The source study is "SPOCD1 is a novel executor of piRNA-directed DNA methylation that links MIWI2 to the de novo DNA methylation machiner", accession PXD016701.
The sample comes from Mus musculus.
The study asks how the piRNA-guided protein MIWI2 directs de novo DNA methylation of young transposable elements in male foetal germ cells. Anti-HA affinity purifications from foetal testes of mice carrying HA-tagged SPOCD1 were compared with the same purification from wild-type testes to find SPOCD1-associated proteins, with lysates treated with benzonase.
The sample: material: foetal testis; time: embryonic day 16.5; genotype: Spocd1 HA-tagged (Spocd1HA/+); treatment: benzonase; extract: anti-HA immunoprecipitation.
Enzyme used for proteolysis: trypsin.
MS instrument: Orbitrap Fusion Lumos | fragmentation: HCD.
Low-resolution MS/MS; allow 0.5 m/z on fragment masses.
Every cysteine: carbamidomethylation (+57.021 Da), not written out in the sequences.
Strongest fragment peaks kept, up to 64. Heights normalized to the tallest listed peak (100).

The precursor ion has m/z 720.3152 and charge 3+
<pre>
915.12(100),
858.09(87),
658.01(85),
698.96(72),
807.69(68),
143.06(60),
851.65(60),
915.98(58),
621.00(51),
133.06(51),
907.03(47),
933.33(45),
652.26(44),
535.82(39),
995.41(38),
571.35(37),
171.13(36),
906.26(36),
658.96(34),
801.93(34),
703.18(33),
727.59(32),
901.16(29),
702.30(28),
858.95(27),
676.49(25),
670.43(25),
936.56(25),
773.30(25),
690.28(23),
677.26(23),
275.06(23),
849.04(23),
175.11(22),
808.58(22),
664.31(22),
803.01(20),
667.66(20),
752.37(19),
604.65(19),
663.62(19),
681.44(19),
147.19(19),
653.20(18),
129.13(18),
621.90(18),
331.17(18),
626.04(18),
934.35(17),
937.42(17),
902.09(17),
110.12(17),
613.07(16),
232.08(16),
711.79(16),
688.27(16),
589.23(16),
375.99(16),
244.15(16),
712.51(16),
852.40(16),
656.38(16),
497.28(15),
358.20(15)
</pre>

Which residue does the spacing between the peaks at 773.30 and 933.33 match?
The difference is 160.03, which corresponds to cysteine (C) with carbamidomethylation, residue mass 160.03.

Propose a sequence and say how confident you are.
VACNTCNVVAHCFENAHR
Estimated confidence: firm

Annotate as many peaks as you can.
110.12 = imm. H, 143.06 = a2, 171.13 = b2, 175.11 = y1, 331.17 = b3, 497.28 = y4, 535.82 = y8++, 571.35 = y9++, 621.00 = y10++, 670.43 = y11++, 688.27 = b6-H2O, 727.59 = y12++, 773.30 = y6, 807.69 = y13++, 858.09 = y14++, 915.12 = y15++, 933.33 = y7, 934.35 = y7 iso1, 995.41 = y16++

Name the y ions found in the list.
y1, y4, y6, y7, y8, y9, y10, y11, y12, y13, y14, y15 and y16.

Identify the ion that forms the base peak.
Identity of m/z 915.12: y15++ - the last 15 residues (NTCNVVAHCFENAHR), charge 2+.